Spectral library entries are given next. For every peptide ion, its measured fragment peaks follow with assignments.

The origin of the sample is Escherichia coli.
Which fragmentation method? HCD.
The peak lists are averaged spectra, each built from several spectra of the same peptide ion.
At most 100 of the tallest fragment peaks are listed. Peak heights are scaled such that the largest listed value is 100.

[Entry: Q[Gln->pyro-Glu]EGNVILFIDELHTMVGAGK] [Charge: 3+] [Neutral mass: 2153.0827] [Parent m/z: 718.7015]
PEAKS
157.135   6 | 169.098   5 | 169.135   5 | 171.150   7 | 172.072   21 internal GN | 175.120   8 |
183.150   7 | 185.130   4 | 185.166   6 internal VI-CO | 186.124   8 y2-H2O | 187.109   3 y2-NH3 | 197.130   5 |
199.109   3 | 199.145   5 | 199.181   14 internal IL-CO | 200.141   3 | 201.124   5 internal ID-CO | 204.135   17 y2 |
211.146   6 | 213.088   4 a2 | 213.161   6 internal VI | 214.120   3 internal NV | 215.141   47 internal EL-CO | 217.137   4 |
226.120   20 | 227.104   9 | 227.176   18 internal IL | 228.136   3 internal VGA | 229.119   5 internal ID | 229.156   21 |
230.115   6 | 233.166   30 | 241.083   17 b2 | 243.135   8 internal EL | 244.131   19 | 245.078   4 internal DE |
271.141   3 internal GNV | 275.173   5 y3 | 298.105   4 b3 | 326.210   5 | 329.224   3 | 332.195   22 y4 |
335.138   7 | 339.204   4 | 344.185   5 | 349.116   5 | 367.126   30 | 376.189   6 internal FID |
384.153   20 a4 | 385.141   5 | 394.138   4 b4-H2O | 400.709   4 y8++ | 412.148   37 b4 | 413.145   7 b4 iso1 |
431.264   9 y5 | 448.185   6 | 455.269   4 | 465.211   3 | 466.195   25 | 471.248   3 internal IDEL |
483.222   15 a5 | 489.275   4 internal LFID | 505.231   6 internal FIDE | 511.217   100 b5 | 512.768   3 y10-H2O++ | 521.773   4 y10++ |
562.304   8 y6 | 579.282   32 y11++ | 583.328   14 | 607.275   5 b6-NH3 | 624.301   8 b6 | 626.824   4 y12-H2O++ |
627.330   4 y12-H2O++ iso1 | 635.829   20 y12++ | 663.352   20 y7 | 690.359   9 | 700.359   5 y13-H2O++ | 709.364   33 y13++ |
756.899   4 y14-H2O++ | 765.906   30 y14++ | 782.411   6 | 800.411   29 y8 | 822.450   13 y15++ | 826.381   3 |
868.458   3 | 909.495   7 | 913.496   12 y9 | 926.503   7 | 939.466   3 | 969.492   4 |
977.973   6 | 1022.577   8 | 1042.539   9 y10 | 1139.560   4 y11-H2O | 1157.567   29 y11 | 1270.653   15 y12 |
1417.719   9 y13
Match confidence: confident

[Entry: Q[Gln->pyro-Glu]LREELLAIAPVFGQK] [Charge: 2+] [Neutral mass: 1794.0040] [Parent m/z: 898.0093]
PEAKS
129.066   2 | 129.102   21 y1-H2O | 130.087   12 y1-NH3 | 136.076   6 | 143.118   5 | 147.113   24 y1 |
159.092   3 | 169.097   3 internal AP | 169.134   12 | 171.113   4 | 175.119   7 | 183.149   2 |
186.087   5 internal GQ | 197.129   14 a2 | 201.123   4 | 205.097   3 internal FG | 211.144   2 | 212.103   5 |
215.139   7 internal EL-CO | 222.124   4 | 226.119   2 | 228.134   3 | 229.118   2 | 230.114   3 |
239.150   2 | 240.134   6 | 243.133   8 internal EL | 257.161   9 y2-H2O | 258.145   15 y2-NH3 | 259.093   2 internal EE |
268.165   6 internal APV | 275.171   10 y2 | 297.156   4 | 315.167   6 y3-NH3 | 332.193   40 y3 | 333.155   7 internal FGQ |
344.197   7 internal PVF | 381.224   3 b3 | 401.219   5 internal PVFG | 415.234   2 internal APVF | 418.246   6 | 433.243   3 |
462.236   6 y4-NH3 | 468.761   9 b8++ | 479.262   52 y4 | 489.281   3 | 493.241   3 b4-NH3 | 501.282   2 |
510.268   3 b4 | 525.304   10 b9++ | 529.277   8 internal PVFGQ | 530.273   2 internal PVFGQ iso1 | 560.822   10 b10++ | 578.331   3 y5 |
600.315   4 | 622.283   6 b5-NH3 | 639.309   9 b5 | 657.373   4 | 658.359   6 y6-NH3 | 675.383   73 y6 |
728.409   2 | 729.398   3 y7-NH3 | 735.369   5 b6-NH3 | 746.420   41 y7 | 752.394   7 b6 | 837.484   3 a7 |
848.450   4 b7-NH3 | 859.507   8 y8 | 865.478   17 b7 | 889.005   5 precursor-H2O++ | 889.498   23 precursor-NH3++ | 908.519   4 a8 |
919.487   6 b8-NH3 | 930.542   12 y9 | 936.515   39 b8 | 1021.606   17 a9 | 1043.628   5 y10 | 1049.600   56 b9 |
1092.643   20 a10 | 1120.637   100 b10 | 1156.711   4 y11 | 1288.766   23 a12 | 1316.759   34 b12 | 1435.835   12 a13 |
1463.827   20 b13 | 1492.854   3 a14 | 1520.849   17 b14 | 1620.914   5 a15 | 1648.909   11 b15 | 1666.919   3
Match confidence: confident

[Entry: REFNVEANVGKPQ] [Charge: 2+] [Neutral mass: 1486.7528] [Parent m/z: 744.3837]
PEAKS
101.071   3 imm(Q) | 102.055   5 imm(E) | 110.071   9 | 112.087   3 imm(R-NH3) | 115.087   3 | 120.081   4 imm(F) |
125.953   2 | 129.066   2 y1-H2O | 129.102   44 | 130.050   4 y1-NH3 | 130.086   3 | 136.076   15 |
138.294   1 | 141.102   2 | 143.082   2 | 147.077   29 y1 | 147.113   7 | 157.109   2 |
158.093   3 internal AN-CO | 169.097   3 | 171.113   3 | 175.119   18 | 185.129   3 | 186.088   3 internal AN |
186.124   25 internal GK | 187.072   2 | 201.124   3 | 214.119   2 internal NV | 226.119   2 y2-H2O | 226.156   2 internal KP |
227.103   10 y2-NH3 | 241.130   2 | 244.129   100 y2 | 255.146   6 | 258.109   4 | 269.125   2 b2-NH3 |
272.173   8 | 285.194   2 internal VGK | 288.203   11 | 299.139   7 | 300.156   3 internal VEA | 372.225   4 y3 |
388.191   3 b6++ | 429.246   2 y4 | 433.221   2 b3 | 450.246   2 | 530.237   2 b4-NH3 | 547.264   5 b4 |
601.309   2 | 614.312   2 b11-NH3++ | 618.338   4 a5 | 629.306   2 b5-NH3 | 646.333   6 b5 | 671.352   5 b12++ |
679.327   9 | 679.434   7 | 747.380   3 a6 | 758.349   4 b6-NH3 | 775.374   13 b6 | 818.417   3 a7 |
846.411   8 b7 | 863.441   2 | 915.444   4 | 932.462   6 a8 | 943.428   5 b8-NH3 | 960.454   21 b8 |
1014.502   4 | 1031.527   22 a9 | 1059.524   6 b9 | 1072.552   2 | 1088.551   5 a10 | 1099.523   3 b10-NH3 |
1116.545   17 b10 | 1133.571   30 | 1227.613   6 b11-NH3 | 1244.640   26 b11
Match confidence: confident

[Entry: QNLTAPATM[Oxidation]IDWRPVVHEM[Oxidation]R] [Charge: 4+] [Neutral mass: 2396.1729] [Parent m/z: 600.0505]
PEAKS
120.080   13 | 128.091   28 | 129.101   17 | 136.074   13 | 141.101   16 | 145.096   13 |
157.920   8 | 174.053   13 | 178.309   37 | 178.328   9 | 187.142   9 | 197.126   19 |
198.085   10 | 200.137   11 | 204.133   11 | 215.136   9 | 225.097   10 b2-H2O | 226.081   16 b2-NH3 |
243.105   24 b2 | 258.154   13 y2-CH4SO | 268.164   8 | 270.647   8 | 274.117   8 | 286.058   8 |
294.142   12 | 305.178   10 | 311.170   14 | 318.105   7 | 322.153   12 y2 | 333.175   8 |
334.104   9 | 338.178   9 b3-H2O | 339.163   19 b3-NH3 | 350.098   12 | 388.179   8 | 405.171   11 |
409.208   9 y9+++ | 422.199   33 | 423.195   12 | 439.225   9 b4-H2O | 440.212   15 b4-NH3 | 465.245   9 internal VVHE |
486.726   12 | 491.244   15 | 493.237   16 | 494.234   8 | 510.260   27 b5-H2O | 511.139   7 |
512.253   7 | 513.154   8 | 534.251   8 y12+++ | 540.282   22 | 544.239   11 | 546.614   8 |
567.941   11 y13+++ | 575.292   13 | 575.543   10 | 575.795   15 | 579.786   9 | 581.308   55 y9-CH4SO++ |
585.272   23 | 590.307   47 | 591.300   11 | 591.795   15 | 596.293   8 | 596.966   19 |
602.636   51 | 613.310   91 y9++ | 617.964   18 | 618.297   26 | 618.640   11 | 623.969   68 y15+++ |
624.304   100 y15+++ iso1 | 638.831   15 y10-CH4SO++ | 645.288   22 internal PATM[Oxidation]ID | 647.984   21 | 670.822   22 y10++ | 689.277   24 |
689.381   34 | 695.363   24 y11-CH4SO++ | 698.351   16 | 718.345   10 y11-H2O++ | 727.363   20 y11++ | 768.884   28 y12-CH4SO++ |
800.884   31 y12++ | 811.411   12 | 819.406   38 y13-CH4SO++ | 851.403   24 y13++ | 851.899   30 y13++ iso1 | 852.416   32 |
854.924   25 y14-CH4SO++ | 855.941   15 b15++ | 868.435   12 | 871.456   14 | 871.944   11 | 886.925   24 y14++ |
903.443   27 y15-CH4SO++ | 904.459   22 | 935.442   18 y15++ | 936.450   29
Match confidence: confident

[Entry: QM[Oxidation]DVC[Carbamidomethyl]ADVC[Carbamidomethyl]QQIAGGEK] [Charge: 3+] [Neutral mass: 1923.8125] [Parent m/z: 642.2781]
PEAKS
133.043   45 imm(C(cam)) | 136.076   16 | 141.102   15 | 143.118   9 | 147.113   23 y1 | 155.081   6 |
157.097   19 | 161.038   5 | 169.097   20 | 175.119   20 | 178.064   12 | 183.149   11 |
185.128   8 | 185.165   44 | 187.108   37 | 195.076   6 | 200.139   9 | 211.144   8 |
213.160   14 | 214.118   18 | 226.118   7 | 228.134   15 | 229.093   8 | 232.111   63 |
240.097   6 | 240.134   16 | 244.093   4 internal GGE | 244.165   7 | 257.124   8 | 258.145   8 y2-H2O |
259.075   7 b2-NH3 | 259.108   9 | 260.106   47 | 271.140   27 | 272.070   5 | 274.118   7 |
276.101   12 b2 | 284.124   5 | 285.134   10 | 286.139   20 internal ADV | 289.096   26 | 301.780   49 |
315.130   7 internal AGGE | 331.143   22 internal VC[Carbamidomethyl]A | 333.177   11 y3 | 347.102   23 internal C[Carbamidomethyl]AD | 348.167   7 | 366.177   45 |
371.240   15 | 374.101   27 b3-NH3 | 387.202   100 | 390.198   43 y4 | 391.127   4 b3 | 396.167   10 |
400.129   6 | 414.177   9 | 415.197   53 | 417.155   12 internal C[Carbamidomethyl]QQ | 443.235   27 | 445.175   25 |
461.235   71 y5 | 472.186   11 b4-H2O | 473.169   22 b4-NH3 | 483.266   6 | 484.219   18 | 490.196   23 b4 |
507.232   33 | 513.244   16 | 513.280   11 | 514.273   32 | 529.240   23 | 559.218   8 |
574.319   46 y6 | 578.271   34 | 614.327   40 | 624.315   10 | 627.358   21 | 633.320   13 |
650.226   17 b5 | 685.352   19 y7-NH3 | 691.356   23 | 702.378   30 y7 | 721.264   8 b6 | 732.387   11 |
785.450   23 | 813.411   28 y8-NH3 | 818.281   21 b7-H2O | 830.437   26 y8 | 836.290   40 b7 | 845.471   7 |
856.489   6 | 917.354   7 b8-H2O | 935.359   11 b8 | 953.540   57 | 973.435   6 y9-NH3 | 990.467   35 y9 |
1024.577   30 | 1055.609   10
Match confidence: confident